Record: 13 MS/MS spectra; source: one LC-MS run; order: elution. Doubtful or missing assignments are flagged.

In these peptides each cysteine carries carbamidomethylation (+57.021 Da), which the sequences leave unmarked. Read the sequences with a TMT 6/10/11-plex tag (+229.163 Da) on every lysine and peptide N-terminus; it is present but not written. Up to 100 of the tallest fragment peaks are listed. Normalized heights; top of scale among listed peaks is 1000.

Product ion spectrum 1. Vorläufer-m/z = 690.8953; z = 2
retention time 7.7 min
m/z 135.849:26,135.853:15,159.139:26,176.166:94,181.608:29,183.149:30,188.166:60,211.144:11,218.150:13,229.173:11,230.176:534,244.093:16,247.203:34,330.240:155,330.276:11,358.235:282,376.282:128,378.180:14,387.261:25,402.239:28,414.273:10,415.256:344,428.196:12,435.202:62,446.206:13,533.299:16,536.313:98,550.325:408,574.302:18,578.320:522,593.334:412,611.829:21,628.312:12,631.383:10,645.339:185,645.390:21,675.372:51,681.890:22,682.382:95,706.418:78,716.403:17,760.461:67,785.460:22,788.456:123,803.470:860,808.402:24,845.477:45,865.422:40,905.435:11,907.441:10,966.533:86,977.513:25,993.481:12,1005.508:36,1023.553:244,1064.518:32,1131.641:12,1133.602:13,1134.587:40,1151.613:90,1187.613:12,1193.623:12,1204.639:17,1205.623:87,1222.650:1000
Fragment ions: {"internal-PI-CO": 183.149, "internal-PI": 211.144, "a1": 330.240, "b1": 358.235, "y1": 376.282, "a2": 387.261, "y5^2": 402.239, "b2": 415.256, "y2": 536.313, "a3": 550.325, "b3": 578.320, "y3": 593.334, "b4": 675.372, "p-H2O^2": 681.890, "p-NH3^2": 682.382, "y4": 706.418, "a5": 760.461, "b5": 788.456, "y5": 803.470, "b6": 845.477, "y6": 966.533, "a7": 977.513, "b7": 1005.508, "y7": 1023.553}
First choice: QGYPIGCK [0.99]

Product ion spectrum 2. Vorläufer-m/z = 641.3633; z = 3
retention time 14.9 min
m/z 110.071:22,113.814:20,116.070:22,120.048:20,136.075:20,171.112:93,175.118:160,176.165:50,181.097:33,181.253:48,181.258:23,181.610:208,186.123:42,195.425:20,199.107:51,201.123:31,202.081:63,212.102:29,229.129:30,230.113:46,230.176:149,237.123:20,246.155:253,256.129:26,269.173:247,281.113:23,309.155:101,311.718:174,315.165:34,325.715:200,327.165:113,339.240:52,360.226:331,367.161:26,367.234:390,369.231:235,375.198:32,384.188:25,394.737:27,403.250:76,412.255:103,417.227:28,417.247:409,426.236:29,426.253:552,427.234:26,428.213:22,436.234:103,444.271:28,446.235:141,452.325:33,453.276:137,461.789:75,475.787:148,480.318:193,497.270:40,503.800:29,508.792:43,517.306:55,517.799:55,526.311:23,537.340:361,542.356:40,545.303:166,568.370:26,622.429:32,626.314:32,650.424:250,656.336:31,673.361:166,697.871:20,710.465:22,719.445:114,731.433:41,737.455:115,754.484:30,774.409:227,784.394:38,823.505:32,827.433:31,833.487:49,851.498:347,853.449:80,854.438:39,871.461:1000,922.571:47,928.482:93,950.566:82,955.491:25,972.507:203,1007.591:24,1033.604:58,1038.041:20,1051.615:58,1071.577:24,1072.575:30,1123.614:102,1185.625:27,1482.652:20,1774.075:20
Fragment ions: {"imm(H)": 110.071, "internal-IG": 171.112, "y1": 175.118, "internal-TP-H2O": 181.097, "internal-TP": 199.107, "internal-LS": 201.123, "internal-SN": 202.081, "internal-TQ-H2O": 212.102, "y2-NH3": 229.129, "internal-TQ": 230.113, "y2": 246.155, "b3^2": 269.173, "internal-PTQ-H2O": 309.155, "internal-LSN": 315.165, "b4^2": 325.715, "internal-PTQ": 327.165, "a1": 339.240, "b5-H2O^2": 360.226, "b1": 367.234, "b5^2": 369.231, "y3": 375.198, "b6-H2O^2": 417.247, "internal-PTQV": 426.236, "b6^2": 426.253, "y8-H2O^2": 427.234, "internal-TPTQ": 428.213, "y8^2": 436.234, "y4": 446.235, "a2": 452.325, "b7^2": 475.787, "b2": 480.318, "internal-PTQVA": 497.270, "b8-H2O^2": 517.306, "b8-NH3^2": 517.799, "b8^2": 526.311, "b3": 537.340, "y5": 545.303, "a4": 622.429, "internal-PTQVAE": 626.314, "b4": 650.424, "y6-NH3": 656.336, "y6": 673.361, "b5-H2O": 719.445, "b5": 737.455, "y7": 774.409, "a6": 823.505, "b6-H2O": 833.487, "b6": 851.498, "y8-H2O": 853.449, "y8-NH3": 854.438, "y8": 871.461, "a7": 922.571, "b7": 950.566, "y9-NH3": 955.491, "y9": 972.507, "b8-H2O": 1033.604, "b8": 1051.615, "y10": 1071.577, "y10 13C": 1072.575, "y11": 1185.625}
First choice: HIGLSNVTPTQVAEAR [0.99]

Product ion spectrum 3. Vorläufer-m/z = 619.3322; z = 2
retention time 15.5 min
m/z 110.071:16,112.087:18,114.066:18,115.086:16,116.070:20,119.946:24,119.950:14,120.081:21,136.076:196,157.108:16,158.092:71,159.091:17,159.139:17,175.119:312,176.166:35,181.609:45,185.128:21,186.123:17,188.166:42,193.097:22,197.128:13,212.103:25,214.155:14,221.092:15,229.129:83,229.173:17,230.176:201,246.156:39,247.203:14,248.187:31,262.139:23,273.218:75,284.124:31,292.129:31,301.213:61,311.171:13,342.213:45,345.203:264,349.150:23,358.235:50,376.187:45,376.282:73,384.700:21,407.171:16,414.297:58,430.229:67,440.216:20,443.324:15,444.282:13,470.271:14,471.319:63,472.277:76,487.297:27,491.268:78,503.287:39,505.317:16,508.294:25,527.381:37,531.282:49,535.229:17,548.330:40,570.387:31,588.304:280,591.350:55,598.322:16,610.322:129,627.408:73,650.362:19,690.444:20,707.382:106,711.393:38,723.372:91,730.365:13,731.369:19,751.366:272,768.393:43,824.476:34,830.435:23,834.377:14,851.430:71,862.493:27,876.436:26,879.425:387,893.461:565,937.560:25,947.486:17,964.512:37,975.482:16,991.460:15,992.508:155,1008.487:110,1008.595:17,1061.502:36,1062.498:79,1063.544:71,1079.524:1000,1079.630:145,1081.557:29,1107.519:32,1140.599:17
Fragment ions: {"imm(R-NH3)": 112.087, "imm(Y)": 136.076, "y1-H2O": 157.108, "y1-NH3": 158.092, "imm(W)": 159.091, "y1": 175.119, "internal-LA": 185.128, "internal-GY-CO": 193.097, "internal-GY": 221.092, "y2-NH3": 229.129, "y2": 246.156, "internal-YQ": 292.129, "y3-NH3": 342.213, "b1": 345.203, "internal-GYQ": 349.150, "internal-WGY": 407.171, "y4-NH3": 470.271, "y4": 487.297, "a2": 503.287, "b2": 531.282, "internal-WGYQ": 535.229, "b3": 588.304, "p-H2O^2": 610.322, "y5": 650.362, "y6": 707.382, "a4": 723.372, "b4": 751.366, "a5": 851.430, "y7-NH3": 876.436, "b5": 879.425, "y7": 893.461, "a6": 964.512, "b6-NH3": 975.482, "b6": 992.508, "b7": 1063.544}
First choice: DWGYQLAR [0.99]

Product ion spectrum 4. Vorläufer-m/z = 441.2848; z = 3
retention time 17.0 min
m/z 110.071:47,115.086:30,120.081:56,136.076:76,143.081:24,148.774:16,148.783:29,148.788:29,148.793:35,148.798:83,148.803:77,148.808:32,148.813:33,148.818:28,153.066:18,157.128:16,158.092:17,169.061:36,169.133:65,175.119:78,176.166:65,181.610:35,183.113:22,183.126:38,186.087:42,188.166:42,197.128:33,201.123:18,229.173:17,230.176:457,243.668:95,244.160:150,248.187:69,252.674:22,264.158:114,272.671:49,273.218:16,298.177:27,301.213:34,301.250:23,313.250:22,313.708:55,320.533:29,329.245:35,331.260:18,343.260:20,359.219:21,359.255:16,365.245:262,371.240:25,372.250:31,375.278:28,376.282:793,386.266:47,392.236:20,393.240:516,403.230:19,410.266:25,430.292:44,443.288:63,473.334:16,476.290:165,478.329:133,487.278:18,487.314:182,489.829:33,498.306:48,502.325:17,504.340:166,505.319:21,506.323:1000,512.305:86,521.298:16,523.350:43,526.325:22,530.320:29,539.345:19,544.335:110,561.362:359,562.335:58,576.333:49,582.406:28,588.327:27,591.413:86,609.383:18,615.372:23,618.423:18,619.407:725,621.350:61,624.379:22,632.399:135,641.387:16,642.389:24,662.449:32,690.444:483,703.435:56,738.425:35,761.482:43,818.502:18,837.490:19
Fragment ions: {"internal-AA-CO": 115.086, "imm(Y)": 136.076, "internal-AA": 143.081, "internal-GQ-CO": 158.092, "internal-GQ": 186.087, "y2-NH3^2": 244.160, "y2^2": 252.674, "y3-NH3^2": 272.671, "y1-NH3": 359.255, "a1": 365.245, "y1": 376.282, "b1": 393.240, "a2": 478.329, "y2-NH3": 487.314, "y2": 504.340, "b2": 506.323, "y3-NH3": 544.335, "y3": 561.362, "a3": 591.413, "y4-NH3": 615.372, "b3": 619.407, "y4": 632.399, "a4": 662.449, "b4": 690.444, "y5": 703.435, "b5": 761.482, "b6": 818.502}
First choice: YLIAAGQK [0.99]

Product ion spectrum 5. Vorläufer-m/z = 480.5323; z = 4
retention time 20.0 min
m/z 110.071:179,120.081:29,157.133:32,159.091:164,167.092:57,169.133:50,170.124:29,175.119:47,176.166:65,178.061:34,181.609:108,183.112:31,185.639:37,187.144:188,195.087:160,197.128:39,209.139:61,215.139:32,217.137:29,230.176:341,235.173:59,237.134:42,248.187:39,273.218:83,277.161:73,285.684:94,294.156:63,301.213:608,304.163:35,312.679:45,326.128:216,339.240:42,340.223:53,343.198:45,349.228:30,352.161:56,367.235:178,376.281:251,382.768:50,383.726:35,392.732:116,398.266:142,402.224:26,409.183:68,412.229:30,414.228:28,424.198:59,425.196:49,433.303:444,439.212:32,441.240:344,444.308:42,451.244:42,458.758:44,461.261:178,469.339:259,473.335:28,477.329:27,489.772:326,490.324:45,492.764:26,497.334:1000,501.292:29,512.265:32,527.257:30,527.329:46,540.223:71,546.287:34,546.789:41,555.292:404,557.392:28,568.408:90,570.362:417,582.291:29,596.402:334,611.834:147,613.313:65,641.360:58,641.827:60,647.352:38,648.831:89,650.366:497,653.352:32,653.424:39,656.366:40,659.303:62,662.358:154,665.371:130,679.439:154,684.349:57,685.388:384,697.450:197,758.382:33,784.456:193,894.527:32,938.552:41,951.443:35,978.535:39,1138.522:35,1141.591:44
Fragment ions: {"imm(H)": 110.071, "internal-GH-CO": 167.092, "internal-PV-CO": 169.133, "internal-TI-CO": 187.144, "internal-GH": 195.087, "internal-PV": 197.128, "internal-HV-CO": 209.139, "internal-TI": 215.139, "internal-HV": 237.134, "a1": 273.218, "y3^2": 285.684, "internal-GHV": 294.156, "b1": 301.213, "internal-MGH": 326.128, "y4^2": 343.198, "internal-HVD": 352.161, "y1": 376.281, "y5-H2O^2": 383.726, "y5^2": 392.732, "b2": 398.266, "internal-GHVD": 409.183, "y2": 433.303, "y6^2": 461.261, "a3": 469.339, "y7^2": 489.772, "b3": 497.334, "y8-H2O^2": 546.287, "y8-NH3^2": 546.789, "y8^2": 555.292, "a4": 568.408, "y3": 570.362, "b4": 596.402, "y9^2": 611.834, "y10-H2O^2": 653.352, "y10^2": 662.358, "b5-H2O": 679.439, "y4": 685.388, "b5": 697.450, "y5": 784.456, "y7": 978.535}
First choice: APVVTIMGHVDHGK [0.99]

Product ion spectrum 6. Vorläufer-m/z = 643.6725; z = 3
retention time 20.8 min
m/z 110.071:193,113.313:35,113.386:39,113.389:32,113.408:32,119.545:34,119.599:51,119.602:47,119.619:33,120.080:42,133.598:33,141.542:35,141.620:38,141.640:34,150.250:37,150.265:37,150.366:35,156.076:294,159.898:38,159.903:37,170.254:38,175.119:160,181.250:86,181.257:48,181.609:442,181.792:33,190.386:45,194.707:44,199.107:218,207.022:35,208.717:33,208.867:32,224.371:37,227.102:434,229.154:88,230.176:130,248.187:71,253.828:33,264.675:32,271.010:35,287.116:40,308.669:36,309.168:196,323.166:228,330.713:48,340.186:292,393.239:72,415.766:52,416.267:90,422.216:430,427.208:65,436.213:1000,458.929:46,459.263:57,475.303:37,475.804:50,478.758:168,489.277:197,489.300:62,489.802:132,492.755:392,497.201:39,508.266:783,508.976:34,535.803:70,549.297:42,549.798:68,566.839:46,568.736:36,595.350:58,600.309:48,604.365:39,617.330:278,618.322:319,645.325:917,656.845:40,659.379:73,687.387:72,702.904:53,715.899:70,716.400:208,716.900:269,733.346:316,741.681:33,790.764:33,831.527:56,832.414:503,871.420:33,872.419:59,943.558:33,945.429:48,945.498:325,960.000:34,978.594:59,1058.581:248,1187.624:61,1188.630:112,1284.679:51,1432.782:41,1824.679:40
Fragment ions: {"imm(H)": 110.071, "y1": 175.119, "internal-PE-CO": 199.107, "internal-PE": 227.102, "b3^2": 323.166, "internal-PEL": 340.186, "b1": 393.239, "b5-H2O^2": 427.208, "b5^2": 436.213, "y4": 489.277, "b6^2": 492.755, "b2": 508.266, "b7^2": 549.297, "y5-H2O": 600.309, "a3": 617.330, "y5": 618.322, "b3": 645.325, "y6": 733.346, "y7": 832.414, "b5": 871.420, "y8": 945.498, "y9": 1058.581, "y10": 1187.624, "y11": 1284.679}
First choice: YDHPELIVDESNLR [0.99]

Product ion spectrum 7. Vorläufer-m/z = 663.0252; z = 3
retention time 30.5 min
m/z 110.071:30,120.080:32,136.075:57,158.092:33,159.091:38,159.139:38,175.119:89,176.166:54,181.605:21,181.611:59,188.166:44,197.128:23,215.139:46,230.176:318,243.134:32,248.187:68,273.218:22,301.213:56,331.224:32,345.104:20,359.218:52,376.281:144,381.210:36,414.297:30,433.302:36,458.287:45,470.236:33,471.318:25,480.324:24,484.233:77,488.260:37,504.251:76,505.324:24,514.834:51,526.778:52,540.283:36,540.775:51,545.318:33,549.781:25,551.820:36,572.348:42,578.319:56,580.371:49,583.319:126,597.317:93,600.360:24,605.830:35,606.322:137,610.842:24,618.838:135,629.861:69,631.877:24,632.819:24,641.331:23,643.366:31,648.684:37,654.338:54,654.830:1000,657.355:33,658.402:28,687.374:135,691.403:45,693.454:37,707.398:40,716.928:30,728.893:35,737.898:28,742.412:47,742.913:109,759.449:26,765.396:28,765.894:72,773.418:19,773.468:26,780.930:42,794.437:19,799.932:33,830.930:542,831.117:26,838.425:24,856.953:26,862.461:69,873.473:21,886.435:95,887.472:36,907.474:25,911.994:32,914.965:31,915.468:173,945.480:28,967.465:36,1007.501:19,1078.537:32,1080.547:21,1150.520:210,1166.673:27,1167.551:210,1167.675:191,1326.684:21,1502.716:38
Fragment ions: {"y1-NH3": 158.092, "imm(W)": 159.091, "y1": 175.119, "b2": 458.287, "y4": 504.251, "b3": 545.318, "p-NH3^3": 657.355, "b4": 658.402, "b11^2": 742.412, "b5": 759.449, "y13^2": 765.396, "y8": 886.435}
First choice: LDSITWRPVADNNTR [0.90]

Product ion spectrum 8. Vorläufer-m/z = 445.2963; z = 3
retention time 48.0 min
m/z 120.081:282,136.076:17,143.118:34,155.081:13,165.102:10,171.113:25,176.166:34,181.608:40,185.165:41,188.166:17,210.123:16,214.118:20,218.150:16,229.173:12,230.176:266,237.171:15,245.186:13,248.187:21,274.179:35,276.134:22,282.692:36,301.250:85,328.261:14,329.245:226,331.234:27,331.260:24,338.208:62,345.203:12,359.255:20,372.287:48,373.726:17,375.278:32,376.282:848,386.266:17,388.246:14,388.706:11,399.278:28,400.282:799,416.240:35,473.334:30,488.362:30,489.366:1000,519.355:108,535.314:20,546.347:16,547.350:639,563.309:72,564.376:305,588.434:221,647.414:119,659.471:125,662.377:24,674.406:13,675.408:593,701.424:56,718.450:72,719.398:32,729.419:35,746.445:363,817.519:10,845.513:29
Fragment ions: {"imm(F)": 120.081, "y2^2": 245.186, "a1": 301.250, "b1": 329.245, "y1-NH3": 359.255, "a2": 372.287, "y1": 376.282, "b2": 400.282, "y2": 489.366, "a3": 519.355, "b3": 547.350, "y3": 588.434, "a4": 647.414, "y4": 659.471, "b4": 675.408, "a5": 718.450, "b5-NH3": 729.419, "b5": 746.445, "a6": 817.519, "b6": 845.513}
First choice: VAFQAVIK [0.99]

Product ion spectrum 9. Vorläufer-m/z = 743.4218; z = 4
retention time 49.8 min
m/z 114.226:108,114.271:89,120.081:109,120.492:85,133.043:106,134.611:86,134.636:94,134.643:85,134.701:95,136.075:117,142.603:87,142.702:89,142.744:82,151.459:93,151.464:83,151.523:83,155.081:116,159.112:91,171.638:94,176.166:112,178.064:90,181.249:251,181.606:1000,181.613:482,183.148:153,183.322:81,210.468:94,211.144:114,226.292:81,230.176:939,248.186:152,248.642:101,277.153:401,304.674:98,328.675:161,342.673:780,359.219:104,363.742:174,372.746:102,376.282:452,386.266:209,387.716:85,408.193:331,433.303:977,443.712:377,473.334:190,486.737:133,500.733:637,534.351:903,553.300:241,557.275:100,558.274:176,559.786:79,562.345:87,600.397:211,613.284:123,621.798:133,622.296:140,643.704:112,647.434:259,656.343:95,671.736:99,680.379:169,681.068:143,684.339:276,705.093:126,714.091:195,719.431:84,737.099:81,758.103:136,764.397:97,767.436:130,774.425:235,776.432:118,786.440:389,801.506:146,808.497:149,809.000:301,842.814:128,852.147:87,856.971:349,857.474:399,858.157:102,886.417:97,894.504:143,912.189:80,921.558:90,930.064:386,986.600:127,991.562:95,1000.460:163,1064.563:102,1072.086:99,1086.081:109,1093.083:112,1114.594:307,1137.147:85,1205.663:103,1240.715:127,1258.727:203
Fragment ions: {"b2^2": 248.642, "b3^2": 277.153, "b4^2": 342.673, "b1": 359.219, "y5-H2O^2": 363.742, "y5^2": 372.746, "y1": 376.282, "b5^2": 408.193, "y2": 433.303, "b6^2": 443.712, "b7^2": 500.733, "y3": 534.351, "b3": 553.300, "b8^2": 557.275, "internal-EIK": 600.397, "b9-NH3^2": 613.284, "b9^2": 621.798, "b9^2 13C": 622.296, "y4": 647.434, "a4": 656.343, "b4": 684.339, "y17^3": 719.431, "y6": 801.506, "y12^2": 808.497, "b11^2": 856.971, "b11^2 13C": 857.474, "b6": 886.417, "b7": 1000.460, "y11-H2O": 1240.715, "y11": 1258.727}
First choice: EHGMMANIEIKPTTGTGPLTGK [0.99]

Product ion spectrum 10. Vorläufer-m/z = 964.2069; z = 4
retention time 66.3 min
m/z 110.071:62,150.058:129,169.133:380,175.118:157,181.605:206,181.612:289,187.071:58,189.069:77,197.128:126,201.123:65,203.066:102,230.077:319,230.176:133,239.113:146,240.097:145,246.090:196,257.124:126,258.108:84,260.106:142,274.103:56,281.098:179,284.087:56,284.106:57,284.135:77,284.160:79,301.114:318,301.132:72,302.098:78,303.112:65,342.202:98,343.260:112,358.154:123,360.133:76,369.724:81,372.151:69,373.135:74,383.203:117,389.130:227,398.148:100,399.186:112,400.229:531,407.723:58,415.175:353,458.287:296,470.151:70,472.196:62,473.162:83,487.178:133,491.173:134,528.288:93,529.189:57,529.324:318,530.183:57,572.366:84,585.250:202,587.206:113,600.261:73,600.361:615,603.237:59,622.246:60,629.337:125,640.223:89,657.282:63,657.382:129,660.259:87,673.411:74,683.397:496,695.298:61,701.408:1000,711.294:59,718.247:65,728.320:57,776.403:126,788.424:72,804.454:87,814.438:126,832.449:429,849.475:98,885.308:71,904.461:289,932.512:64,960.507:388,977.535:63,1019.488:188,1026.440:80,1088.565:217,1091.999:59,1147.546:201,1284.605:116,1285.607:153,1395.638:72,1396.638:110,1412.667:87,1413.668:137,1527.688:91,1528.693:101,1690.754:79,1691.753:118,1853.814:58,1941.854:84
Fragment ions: {"imm(H)": 110.071, "internal-PV-CO": 169.133, "y1": 175.118, "internal-DA": 187.071, "internal-PV": 197.128, "internal-SD": 203.066, "internal-QQ": 257.124, "internal-DAA": 258.108, "internal-MQ": 260.106, "internal-SDA": 274.103, "internal-PVS": 284.160, "internal-DAD": 302.098, "internal-QDQ": 372.151, "y3-NH3": 383.203, "internal-SDAD": 389.130, "internal-PVSD": 399.186, "y3": 400.229, "y4": 528.288, "internal-SYYD": 529.189, "b3": 529.324, "internal-PVSDAD": 585.250, "b4": 600.361, "y5": 629.337, "a5": 673.411, "b5-H2O": 683.397, "b5": 701.408, "y6": 776.403, "b6-H2O": 814.438, "b6": 832.449, "y7": 904.461, "a7": 932.512, "b7": 960.507, "y8": 1019.488, "y16-NH3^2": 1026.440, "b8": 1088.565, "y9": 1147.546, "y10": 1284.605, "y10 13C": 1285.607, "y11-NH3": 1395.638, "y11-NH3 13C": 1396.638, "y11": 1412.667, "y11 13C": 1413.668, "y12": 1527.688, "y12 13C": 1528.693, "y13": 1690.754, "y13 13C": 1691.753, "y14": 1853.814}
First choice: LDAATMQQPVSDADIQSYYDQHQDQFTQPQR [0.50] / LDAATMQQPVSDADLQSYYDQHQDQFTQPQR [0.50]
I/L variants: identical fragment masses.

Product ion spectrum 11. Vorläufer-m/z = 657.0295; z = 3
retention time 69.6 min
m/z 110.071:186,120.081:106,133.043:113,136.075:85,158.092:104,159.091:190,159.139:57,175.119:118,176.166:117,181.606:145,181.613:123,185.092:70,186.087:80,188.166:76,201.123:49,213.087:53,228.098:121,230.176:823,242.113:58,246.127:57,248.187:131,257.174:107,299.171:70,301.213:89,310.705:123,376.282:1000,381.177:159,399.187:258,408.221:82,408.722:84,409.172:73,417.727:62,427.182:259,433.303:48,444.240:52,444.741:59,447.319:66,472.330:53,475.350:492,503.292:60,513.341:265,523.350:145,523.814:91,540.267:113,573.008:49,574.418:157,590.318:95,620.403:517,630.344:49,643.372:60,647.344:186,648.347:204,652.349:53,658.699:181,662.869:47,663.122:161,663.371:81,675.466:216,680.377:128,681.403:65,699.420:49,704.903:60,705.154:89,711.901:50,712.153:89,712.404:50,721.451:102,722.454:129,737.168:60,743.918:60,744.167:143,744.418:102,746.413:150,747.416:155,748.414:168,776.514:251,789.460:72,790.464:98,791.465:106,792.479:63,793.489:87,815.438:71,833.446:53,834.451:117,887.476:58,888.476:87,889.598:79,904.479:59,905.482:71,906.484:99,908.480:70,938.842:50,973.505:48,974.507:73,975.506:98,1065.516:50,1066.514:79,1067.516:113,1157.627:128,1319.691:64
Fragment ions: {"imm(F)": 120.081, "imm(C(cam))": 133.043, "b1": 301.213, "y3^2": 310.705, "y1": 376.282, "b3": 503.292, "y2": 523.350, "b4": 590.318, "y3": 620.403, "b5": 647.344, "y4": 721.451, "b6": 746.413, "y5": 792.479, "b7-H2O": 815.438, "b7": 833.446, "b8": 904.479}
First choice: AMASGVSACLATPFK [0.99]

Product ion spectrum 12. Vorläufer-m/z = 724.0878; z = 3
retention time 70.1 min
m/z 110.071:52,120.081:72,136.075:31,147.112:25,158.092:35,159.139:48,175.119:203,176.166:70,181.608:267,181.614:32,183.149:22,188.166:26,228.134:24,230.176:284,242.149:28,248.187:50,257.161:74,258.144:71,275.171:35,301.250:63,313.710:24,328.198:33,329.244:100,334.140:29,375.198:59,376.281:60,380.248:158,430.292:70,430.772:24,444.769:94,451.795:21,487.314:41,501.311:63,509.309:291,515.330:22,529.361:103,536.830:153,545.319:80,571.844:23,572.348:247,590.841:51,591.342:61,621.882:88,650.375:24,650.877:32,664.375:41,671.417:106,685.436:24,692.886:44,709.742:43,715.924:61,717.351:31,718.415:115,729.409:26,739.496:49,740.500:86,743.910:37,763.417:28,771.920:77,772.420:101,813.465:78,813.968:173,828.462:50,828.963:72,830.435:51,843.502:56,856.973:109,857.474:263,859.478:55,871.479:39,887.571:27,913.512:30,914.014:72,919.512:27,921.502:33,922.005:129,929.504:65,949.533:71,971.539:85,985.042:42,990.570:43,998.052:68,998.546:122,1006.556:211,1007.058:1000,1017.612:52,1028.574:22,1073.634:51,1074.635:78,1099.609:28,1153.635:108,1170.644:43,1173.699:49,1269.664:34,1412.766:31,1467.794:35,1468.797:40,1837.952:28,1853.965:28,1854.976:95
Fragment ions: {"imm(F)": 120.081, "imm(Y)": 136.075, "y1-NH3": 158.092, "y1": 175.119, "internal-GLG": 228.134, "internal-GIA": 242.149, "y2-NH3": 257.161, "a1": 301.250, "y3-NH3": 328.198, "b1": 329.244, "b2": 430.292, "b4^2": 451.795, "b5^2": 509.309, "y5": 515.330, "b3": 545.319, "b6^2": 590.841, "b6^2 13C": 591.342, "b7^2": 664.375, "y7": 685.436, "b8^2": 692.886, "p-NH3^3": 718.415, "b10-NH3^2": 763.417, "b10^2": 771.920, "b10^2 13C": 772.420, "y13^2": 813.465, "b11^2": 828.462, "b11^2 13C": 828.963, "y9": 843.502, "b12^2": 856.973, "b13^2": 913.512, "y15^2": 921.502, "y10": 990.570, "b15^2": 998.546, "b5": 1017.612, "y11": 1153.635, "b9-H2O": 1467.794, "b9-NH3": 1468.797}
First choice: VTDKDYFGTGLGIAVR [0.99]

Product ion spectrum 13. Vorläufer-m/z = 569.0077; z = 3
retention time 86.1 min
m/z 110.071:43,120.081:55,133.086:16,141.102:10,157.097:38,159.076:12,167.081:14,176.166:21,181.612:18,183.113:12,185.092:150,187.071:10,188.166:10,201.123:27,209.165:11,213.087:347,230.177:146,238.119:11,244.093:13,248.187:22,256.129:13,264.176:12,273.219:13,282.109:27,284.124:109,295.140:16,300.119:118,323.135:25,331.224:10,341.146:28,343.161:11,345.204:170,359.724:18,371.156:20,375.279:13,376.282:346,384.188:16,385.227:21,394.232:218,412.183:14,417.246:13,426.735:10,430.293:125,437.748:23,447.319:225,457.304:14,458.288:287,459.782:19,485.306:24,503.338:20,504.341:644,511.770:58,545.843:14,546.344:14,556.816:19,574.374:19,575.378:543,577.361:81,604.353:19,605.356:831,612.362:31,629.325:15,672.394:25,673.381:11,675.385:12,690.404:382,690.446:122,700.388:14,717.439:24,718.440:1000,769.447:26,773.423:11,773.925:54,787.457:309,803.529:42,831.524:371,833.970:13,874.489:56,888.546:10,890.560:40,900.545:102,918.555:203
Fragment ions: {"imm(F)": 120.081, "internal-SP-CO": 157.097, "internal-DA-CO": 159.076, "internal-SP-H2O": 167.081, "internal-LS-H2O": 183.113, "internal-SP": 185.092, "internal-DA": 187.071, "internal-LS": 201.123, "internal-PD": 213.087, "internal-DAG": 244.093, "internal-SPD-H2O": 282.109, "internal-PDA": 284.124, "internal-SPD": 300.119, "internal-PDAG": 341.146, "b1": 345.204, "internal-SPDA": 371.156, "y1": 376.282, "y6-H2O^2": 385.227, "y6^2": 394.232, "internal-PDAGA": 412.183, "a2": 430.293, "y7^2": 437.748, "y2": 447.319, "b2": 458.288, "y3": 504.341, "y4": 575.378, "a3": 577.361, "b3": 605.356, "y5-H2O": 672.394, "y5-NH3": 673.381, "y5": 690.404, "a4": 690.446, "b4": 718.440, "y6-H2O": 769.447, "y6": 787.457, "a5": 803.529, "b5": 831.524, "y7": 874.489, "a6": 890.560, "b6-H2O": 900.545, "b6": 918.555}
First choice: DIFLLSPDAGAK [0.90]

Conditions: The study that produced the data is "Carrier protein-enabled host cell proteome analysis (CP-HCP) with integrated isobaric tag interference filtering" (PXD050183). The biological source of the sample is Escherichia coli. The sample: strain: DH5-alpha; material: cell lysate digest; medium: LB broth. Peptides were produced with trypsin as the protease. Acquisition details: instrument Orbitrap Fusion, fragmentation HCD.